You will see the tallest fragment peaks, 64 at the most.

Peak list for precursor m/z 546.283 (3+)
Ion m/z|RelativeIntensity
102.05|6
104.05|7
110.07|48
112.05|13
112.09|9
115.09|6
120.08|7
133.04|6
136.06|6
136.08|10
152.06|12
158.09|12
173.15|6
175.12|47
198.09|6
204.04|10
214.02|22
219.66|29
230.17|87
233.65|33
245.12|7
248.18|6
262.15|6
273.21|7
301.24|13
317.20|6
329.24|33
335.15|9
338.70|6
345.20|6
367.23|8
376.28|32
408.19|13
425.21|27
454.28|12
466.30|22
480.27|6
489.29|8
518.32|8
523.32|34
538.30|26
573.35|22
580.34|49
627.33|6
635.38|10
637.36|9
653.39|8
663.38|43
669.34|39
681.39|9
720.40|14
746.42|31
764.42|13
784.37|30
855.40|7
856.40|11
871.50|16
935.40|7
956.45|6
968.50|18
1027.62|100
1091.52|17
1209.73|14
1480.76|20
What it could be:
* [+229.1629]-VHGGTTADMIYSR: 0.99
Theoretical neutral mass: 1635.8242 Da; Intensity explained: 56%; Protein match: E3 ubiquitin-protein ligase RNF213 (RNF213, Q63HN8); Organism: Homo sapiens; Precursor neutral mass: 1635.827 Da; Order not shown by the fragments: none
Matched peaks:
- Imm-M, 104.05
- Imm-H, 110.07
- Imm-R-NH3, 112.09
- Imm-Y, 136.08
- y1-NH3, 158.09
- y1, 175.12
- whole tag, 230.17
- b2^2+, 233.65
- y2-NH3, 245.12
- y2, 262.15
- a1, 301.24
- b1, 329.24
- y3-NH3, 408.19
- y3, 425.21
- b2, 466.30
- b3, 523.32
- y4, 538.30
- b4, 580.34
- a5, 653.39
- b5-H2O, 663.38
- y5, 669.34
- b5, 681.39
- b6-H2O, 764.42
- y6, 784.37
- y7, 855.40
- y8, 956.45
- b8, 968.50

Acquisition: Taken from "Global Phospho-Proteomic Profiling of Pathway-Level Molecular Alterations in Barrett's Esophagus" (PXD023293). Biological source: Homo sapiens. Cleavage enzyme: trypsin. Acquired on Q Exactive HF-X. Processing: isotope clusters collapsed and converted to charge 1; other peaks left as measured.